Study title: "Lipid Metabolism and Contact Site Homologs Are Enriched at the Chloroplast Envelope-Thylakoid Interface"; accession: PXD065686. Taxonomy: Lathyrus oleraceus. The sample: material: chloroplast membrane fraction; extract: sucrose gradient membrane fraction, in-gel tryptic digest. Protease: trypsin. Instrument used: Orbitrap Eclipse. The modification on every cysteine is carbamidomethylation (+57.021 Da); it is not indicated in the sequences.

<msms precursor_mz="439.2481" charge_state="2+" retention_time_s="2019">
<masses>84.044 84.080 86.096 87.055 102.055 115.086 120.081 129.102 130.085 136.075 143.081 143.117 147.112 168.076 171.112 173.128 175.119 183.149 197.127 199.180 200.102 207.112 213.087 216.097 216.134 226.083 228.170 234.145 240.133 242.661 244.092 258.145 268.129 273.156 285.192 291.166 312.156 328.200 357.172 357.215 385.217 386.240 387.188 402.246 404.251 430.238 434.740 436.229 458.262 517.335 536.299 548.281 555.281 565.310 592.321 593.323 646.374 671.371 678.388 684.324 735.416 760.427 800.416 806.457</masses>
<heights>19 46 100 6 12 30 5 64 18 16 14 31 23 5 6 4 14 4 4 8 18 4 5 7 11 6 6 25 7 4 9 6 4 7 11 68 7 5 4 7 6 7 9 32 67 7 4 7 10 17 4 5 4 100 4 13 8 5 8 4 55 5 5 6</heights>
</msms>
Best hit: AAGIYGGLR [99%]
Modifications: none
Calculated monoisotopic mass: 876.4818 Da
Precursor error: -0.1 ppm
Share of listed intensity explained: 40%
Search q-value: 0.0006
Protein's organism: Pisum sativum
Precursor neutral mass: 876.482 Da
Fragment annotation: L/I immonium at 86.096, a2 at 115.086, Y immonium at 136.075, b2 at 143.081, y1 at 175.119, b3 at 200.102, y3-NH3 at 328.200, y4-NH3 at 385.217, y4 at 402.246, parent-H2O++ at 430.238, y5-NH3 at 548.281, y5 at 565.310, y6 at 678.388, y7 at 735.416, y8 at 806.457
Likely interfering peptide: VKETVNEIIGSK (3+), giving y1 at 147.112, b2 at 228.170, y2 at 234.145, y3 at 291.166, b3 at 357.215, y4 at 404.251, b4 at 458.262, y5 at 517.335, y6 at 646.374, b6 at 671.371, b7 at 800.416